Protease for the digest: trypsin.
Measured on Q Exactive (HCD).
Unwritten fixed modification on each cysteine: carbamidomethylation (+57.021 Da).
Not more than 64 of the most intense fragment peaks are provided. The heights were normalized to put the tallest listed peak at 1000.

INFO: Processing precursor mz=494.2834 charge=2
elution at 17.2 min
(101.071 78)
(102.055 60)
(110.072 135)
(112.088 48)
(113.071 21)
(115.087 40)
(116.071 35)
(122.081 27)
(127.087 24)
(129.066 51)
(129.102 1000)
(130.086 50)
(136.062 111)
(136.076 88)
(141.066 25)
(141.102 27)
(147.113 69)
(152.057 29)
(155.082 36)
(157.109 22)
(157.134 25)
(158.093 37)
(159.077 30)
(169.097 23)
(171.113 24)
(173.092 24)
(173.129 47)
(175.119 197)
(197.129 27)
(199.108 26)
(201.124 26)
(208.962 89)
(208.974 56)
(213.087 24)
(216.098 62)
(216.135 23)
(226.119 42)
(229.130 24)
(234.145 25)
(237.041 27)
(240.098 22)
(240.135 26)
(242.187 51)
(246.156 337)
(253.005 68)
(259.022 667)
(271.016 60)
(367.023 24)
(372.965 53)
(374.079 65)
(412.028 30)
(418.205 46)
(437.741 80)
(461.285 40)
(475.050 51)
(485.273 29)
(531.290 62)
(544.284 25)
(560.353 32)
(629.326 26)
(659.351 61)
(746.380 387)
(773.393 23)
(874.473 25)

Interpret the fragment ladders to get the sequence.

The precursor at m/z 494.2834 with charge 2+ has a neutral mass of 986.552 Da.

The y-ion series, read from the C-terminus, with a start of 19.018 (water plus a proton):
y1 175.119: +156.101 = R
y2 246.156: +71.037 = A
y4 418.205: +172.049 = a gap that could be D + G
y5 531.290: +113.085 = L/I
y6 659.351: +128.061 = Q
y7 746.380: +87.029 = S
y8 874.473: +128.093 = K
Gap between the last y ion and the whole peptide (MH+): 113.09 = L/I

Result: LKSQL(172.049 Da)AR, incomplete where a mass is shown. Mass does not tell L from I, so L stands for either.

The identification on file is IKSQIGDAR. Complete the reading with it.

- GD: calculated 172.048, observed 172.049
Calculated mass 986.551 Da; observed 986.552 Da.

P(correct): 99%
Explained peaks: 101.07 = Q immonium | 112.09 = R-NH3 immonium | 157.11 = y(1)-H2O | 158.09 = y(1)-NH3 | 175.12 = y(1) | 229.13 = y(2)-NH3 | 242.19 = b(2) | 246.16 = y(2) | 418.21 = y(4) | 437.74 = y(8)(2+) | 485.27 = prec-H2O(2+) | 531.29 = y(5) | 659.35 = y(6) | 746.38 = y(7) | 874.47 = y(8)